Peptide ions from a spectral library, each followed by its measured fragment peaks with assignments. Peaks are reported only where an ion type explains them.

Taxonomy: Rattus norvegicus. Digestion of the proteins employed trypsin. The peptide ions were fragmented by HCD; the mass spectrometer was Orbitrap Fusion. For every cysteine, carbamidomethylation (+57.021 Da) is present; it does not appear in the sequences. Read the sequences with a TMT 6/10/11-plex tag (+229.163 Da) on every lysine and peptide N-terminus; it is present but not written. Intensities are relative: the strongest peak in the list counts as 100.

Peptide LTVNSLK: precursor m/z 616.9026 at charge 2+
173.128 3 internal TV-CO
201.123 3 internal TV
230.170 100 intact tag
315.166 2 internal TVN
315.259 25 a1
343.254 30 b1
376.276 32 y1
402.198 2 internal TVNS
416.308 6 a2
426.292 5 b2-H2O
444.302 29 b2
489.360 13 y2
515.376 6 a3
525.361 4 b3-H2O
543.371 14 b3
576.393 15 y3
607.898 3 precursor-H2O++
608.391 5 precursor-NH3++
629.419 3 a4
657.414 19 b4
673.408 4 y4-NH3
690.435 23 y4
716.451 7 a5
726.436 3 b5-H2O
744.446 15 b5
789.504 11 y5
829.535 4 a6
839.519 2 b6-H2O
857.531 7 b6
890.552 21 y6
Confidence: confident, 99%

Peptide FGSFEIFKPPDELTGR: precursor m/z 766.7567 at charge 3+
120.081 19 immonium F
158.092 8 y1-NH3
175.119 19 y1
213.087 4 internal PD
230.170 100 intact tag
232.140 4 y2
277.118 4 internal FE
310.140 8 internal PPD
316.162 4 y3-NH3
333.188 5 y3
342.130 7 internal PDE
349.244 8 a1
377.239 10 b1
421.172 4 internal GSFE
434.261 6 b2
439.182 12 internal PPDE
446.272 13 y4
493.297 5 a3
505.334 4 internal FK
521.292 12 b3
552.266 6 internal PPDEL
557.304 5 y5-H2O
575.315 43 y5
621.357 4 y9++
640.366 10 a4
668.360 10 b4
690.342 6 y6
707.911 20 b8++
769.409 13 a5
787.394 14 y7
797.403 43 b5
862.478 4 b11++
867.422 7 y8-NH3
884.447 44 y8
910.487 16 b6
1029.561 4 a7
1057.557 12 b7
1241.702 3 y9
1388.775 3 y10
Confidence: confident, 99%

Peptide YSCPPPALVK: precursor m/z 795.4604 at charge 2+
136.076 4 immonium Y
141.102 5 internal PA-CO
167.118 3 internal PP-CO
169.097 9 internal PA
195.113 9 internal PP
230.170 100 intact tag
248.070 3 internal SC
266.150 7 internal PPA
282.181 6 internal PAL
363.203 9 internal PPPA
365.239 19 a1
376.277 25 y1
379.234 12 internal PPAL
393.234 22 b1
427.289 7 y6++
452.271 11 a2
462.255 5 b2-H2O
475.345 14 y2
476.287 8 internal PPPAL
478.303 4 internal PPALV
480.266 20 b2
575.354 4 internal PPPALV
588.428 11 y3
612.302 38 a3
622.285 3 b3-H2O
640.297 27 b3
659.463 4 y4
737.350 5 b4
756.519 13 y5
853.571 23 y6
950.623 9 y7
974.497 3 a7
1002.494 4 b7
Confidence: confident, 99%

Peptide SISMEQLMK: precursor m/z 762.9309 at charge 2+
230.170 100 intact tag
240.098 3 internal EQ-H2O
258.108 4 internal EQ
261.090 2 internal ME
289.207 17 a1
317.202 42 b1
348.122 4 internal SME
376.276 28 y1
389.149 4 internal MEQ
402.291 14 a2
412.275 2 b2-H2O
430.286 20 b2
461.208 2 internal ISME
489.324 4 a3
499.308 6 b3-H2O
507.316 20 y2
517.319 31 b3
620.364 8 a4
620.401 8 y3
630.349 3 b4-H2O
648.359 12 b4
731.433 5 y4-NH3
748.459 6 y4
749.407 10 a5
777.402 29 b5
877.465 6 a6
905.460 27 b6
990.547 3 a7
1008.543 3 y6
1018.543 8 b7
1095.574 6 y7
1149.585 3 b8
Confidence: confident, 99%

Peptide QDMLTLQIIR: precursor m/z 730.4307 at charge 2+
158.092 7 y1-NH3
175.119 32 y1
230.170 100 intact tag
271.176 7 y2-NH3
330.234 6 a1
343.198 4 internal TLQ
358.229 6 b1
473.255 22 b2
604.297 13 b3
689.384 6 a4
717.380 13 b4
800.418 9 b5-H2O
818.427 12 b5
931.511 4 b6
987.599 6 y8
1059.570 6 b7
Confidence: confident, 99%

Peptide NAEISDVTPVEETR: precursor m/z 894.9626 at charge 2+
158.092 13 y1-NH3
169.133 32 internal PV-CO
175.119 46 y1
197.128 15 internal PV
230.170 100 intact tag
241.082 6 internal EE-H2O
259.093 7 internal EE
259.141 14 y2-NH3
276.167 53 y2
316.150 6 internal ISD
316.219 15 a1
326.171 15 internal PVE
344.213 52 b1
387.256 24 a2
405.210 9 y3
415.251 41 b2
427.218 9 internal TPVE
516.299 21 a3
544.294 65 b3
629.383 12 a4
657.378 18 b4
713.347 8 y6-NH3
726.398 8 b5-H2O
730.373 18 y6
841.424 7 b6-H2O
859.437 83 b6
930.490 30 y8
958.508 8 b7
1059.552 14 b8
Confidence: confident, 99%